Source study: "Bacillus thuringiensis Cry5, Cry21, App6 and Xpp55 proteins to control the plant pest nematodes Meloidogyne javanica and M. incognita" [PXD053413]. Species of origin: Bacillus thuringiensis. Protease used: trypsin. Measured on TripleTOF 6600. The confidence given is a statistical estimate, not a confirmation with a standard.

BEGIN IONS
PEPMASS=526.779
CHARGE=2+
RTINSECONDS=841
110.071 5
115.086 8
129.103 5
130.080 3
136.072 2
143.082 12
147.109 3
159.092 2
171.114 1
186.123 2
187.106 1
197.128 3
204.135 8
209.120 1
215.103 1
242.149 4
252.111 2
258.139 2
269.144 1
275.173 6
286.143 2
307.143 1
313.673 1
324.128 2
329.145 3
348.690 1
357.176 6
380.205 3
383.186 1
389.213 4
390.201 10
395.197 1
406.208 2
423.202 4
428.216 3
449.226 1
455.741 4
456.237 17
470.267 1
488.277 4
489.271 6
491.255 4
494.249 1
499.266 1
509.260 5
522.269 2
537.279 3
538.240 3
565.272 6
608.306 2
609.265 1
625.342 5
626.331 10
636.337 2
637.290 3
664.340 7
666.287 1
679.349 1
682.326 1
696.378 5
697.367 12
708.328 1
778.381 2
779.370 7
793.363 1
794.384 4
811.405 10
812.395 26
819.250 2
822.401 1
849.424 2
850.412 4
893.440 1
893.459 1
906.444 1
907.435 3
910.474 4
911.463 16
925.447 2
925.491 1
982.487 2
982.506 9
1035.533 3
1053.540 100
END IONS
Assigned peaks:
b2	143.082
y8	811.405
y2	204.135
a2	115.086
b7	664.340
b6	565.272
y3	275.173
b4	357.176
y6	625.342
immonium H	110.071
y1-H2O	129.103
y7	696.378
y9^2	455.741
y8-NH3	794.384
b3	242.149
y9	910.474
y5	488.277
y4	389.213
y10^2	491.255
a6	537.279
b5	428.216
y8^2	406.208
b9	849.424
b8	778.381
internal-DAH	324.128
y2-H2O	186.123
y9-NH3	893.440
y7-NH3	679.349
y7^2	348.690
b10	906.444
y2-NH3	187.106
Best match: AAVDAHVNAGK, probability 0.99
PTMs: none; Elemental formula: C44H73N15O15; Theoretical neutral mass: 1051.5411 Da; Explained intensity: 31%; Backbone bonds with an ion: 10 of 10; Residues the ladder does not order: none